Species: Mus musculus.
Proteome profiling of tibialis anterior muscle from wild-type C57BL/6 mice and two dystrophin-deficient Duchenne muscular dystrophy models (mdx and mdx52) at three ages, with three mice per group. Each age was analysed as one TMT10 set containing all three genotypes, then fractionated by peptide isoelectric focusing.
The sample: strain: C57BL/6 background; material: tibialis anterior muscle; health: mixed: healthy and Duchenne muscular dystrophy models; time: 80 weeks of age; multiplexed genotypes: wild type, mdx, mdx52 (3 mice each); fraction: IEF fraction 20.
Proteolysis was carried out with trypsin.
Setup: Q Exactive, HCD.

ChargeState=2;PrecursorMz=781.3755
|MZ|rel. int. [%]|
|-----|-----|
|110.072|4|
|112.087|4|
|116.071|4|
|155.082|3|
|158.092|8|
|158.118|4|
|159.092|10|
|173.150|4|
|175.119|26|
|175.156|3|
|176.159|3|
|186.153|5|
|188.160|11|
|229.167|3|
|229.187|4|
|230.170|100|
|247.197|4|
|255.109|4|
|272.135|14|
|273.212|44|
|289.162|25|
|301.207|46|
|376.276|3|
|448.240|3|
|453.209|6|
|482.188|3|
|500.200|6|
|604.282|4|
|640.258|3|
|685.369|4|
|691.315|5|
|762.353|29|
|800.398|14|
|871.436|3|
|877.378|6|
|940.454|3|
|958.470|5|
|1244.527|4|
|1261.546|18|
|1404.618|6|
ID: [+229.1629]-APGTEDASWENR (prob. 0.99)
Elemental formula: C63[13C]4H101N18[15N]O24
Precursor error: -0.4 ppm
Cleavages seen: 7 of 11
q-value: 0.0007
Protein: Centrosomal protein of 68 kDa (Cep68, Q8C0D9)
Measured neutral mass: 1560.736 Da
Order taken from the database: P2-E5, W9-E10
Assigned peaks:
112.09 imm. R-NH3
155.08 PG internal
158.09 y1-NH3
159.09 imm. W
175.12 y1
230.17 tag ion
272.14 y2-NH3
273.21 a1
289.16 y2
301.21 b1
500.20 PGTED internal
604.28 y4
685.37 b5
691.32 y5
762.35 y6
800.40 b6
871.44 b7
877.38 y7
940.45 b8-H2O
958.47 b8
1244.53 y11-NH3
1261.55 y11